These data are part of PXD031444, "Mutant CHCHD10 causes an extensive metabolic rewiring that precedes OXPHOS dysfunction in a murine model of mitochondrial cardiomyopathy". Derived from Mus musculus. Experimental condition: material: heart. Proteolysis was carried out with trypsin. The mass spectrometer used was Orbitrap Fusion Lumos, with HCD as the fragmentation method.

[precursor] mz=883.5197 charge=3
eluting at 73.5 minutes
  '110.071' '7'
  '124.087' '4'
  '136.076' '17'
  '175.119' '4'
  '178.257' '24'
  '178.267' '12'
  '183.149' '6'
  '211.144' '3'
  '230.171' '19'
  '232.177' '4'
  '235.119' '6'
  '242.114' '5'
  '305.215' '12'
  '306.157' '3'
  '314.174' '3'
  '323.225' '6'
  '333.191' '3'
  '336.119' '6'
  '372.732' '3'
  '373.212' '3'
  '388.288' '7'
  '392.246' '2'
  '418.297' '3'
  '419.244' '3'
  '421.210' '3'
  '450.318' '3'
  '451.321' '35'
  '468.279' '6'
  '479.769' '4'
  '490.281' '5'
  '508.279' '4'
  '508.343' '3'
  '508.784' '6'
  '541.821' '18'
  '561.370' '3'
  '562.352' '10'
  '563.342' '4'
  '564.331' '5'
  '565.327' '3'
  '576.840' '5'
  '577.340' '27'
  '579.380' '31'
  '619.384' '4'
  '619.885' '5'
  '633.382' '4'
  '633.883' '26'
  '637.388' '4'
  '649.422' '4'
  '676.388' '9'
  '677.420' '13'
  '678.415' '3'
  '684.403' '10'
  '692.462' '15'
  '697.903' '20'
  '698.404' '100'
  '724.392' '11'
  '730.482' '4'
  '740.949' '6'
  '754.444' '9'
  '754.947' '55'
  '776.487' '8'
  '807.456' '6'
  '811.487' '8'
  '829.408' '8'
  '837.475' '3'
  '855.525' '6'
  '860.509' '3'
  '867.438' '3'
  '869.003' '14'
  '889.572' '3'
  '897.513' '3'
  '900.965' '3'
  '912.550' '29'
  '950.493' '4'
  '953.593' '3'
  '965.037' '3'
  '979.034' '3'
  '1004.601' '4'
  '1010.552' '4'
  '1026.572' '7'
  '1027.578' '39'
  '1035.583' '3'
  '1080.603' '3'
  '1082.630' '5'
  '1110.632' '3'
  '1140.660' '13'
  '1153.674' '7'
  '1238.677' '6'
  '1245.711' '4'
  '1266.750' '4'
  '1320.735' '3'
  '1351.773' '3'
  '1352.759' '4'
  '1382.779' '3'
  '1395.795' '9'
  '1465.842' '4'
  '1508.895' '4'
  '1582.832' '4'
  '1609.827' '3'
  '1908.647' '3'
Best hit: (tmtpro)-SK(tmtpro)EEALELIN(deam)GYIQK(tmtpro), 0.99
Error: +4.5 ppm | Share of listed intensity explained: 59% | Backbone bonds with an ion: 13 of 14 | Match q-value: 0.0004 | Protein match: Peptidyl-prolyl cis-trans isomerase NIMA-interacting 1 (Pin1, Q9QUR7) | Neutral mass: 2647.537 Da | Residues whose order the peaks leave open: K2-E3
Peak labels: {"451.32": "y(1)+", "579.38": "y(2)+", "692.46": "y(3)+", "855.53": "y(4)+", "912.55": "y(5)+", "1027.58": "y(6)+", "1140.66": "y(7)+", "1382.78": "y(9)+", "392.25": "b(1)+", "953.59": "b(3)+", "1082.63": "b(4)+", "541.82": "b(4)++", "1153.67": "b(5)+", "577.34": "b(5)++", "1266.75": "b(6)+", "633.88": "b(6)++", "1395.80": "b(7)+", "698.40": "b(7)++", "1508.90": "b(8)+", "754.95": "b(8)++", "811.49": "b(9)++", "869.00": "b(10)++", "897.51": "b(11)++", "979.03": "b(12)++", "1035.58": "b(13)++", "561.37": "y(2)-H2O+", "562.35": "y(2)-NH3+", "1010.55": "y(6)-NH3+", "1026.57": "b(13)-H2O++", "314.17": "internal-EAL", "336.12": "internal-N(deam)GY", "136.08": "Y immonium", "305.22": "whole tag"}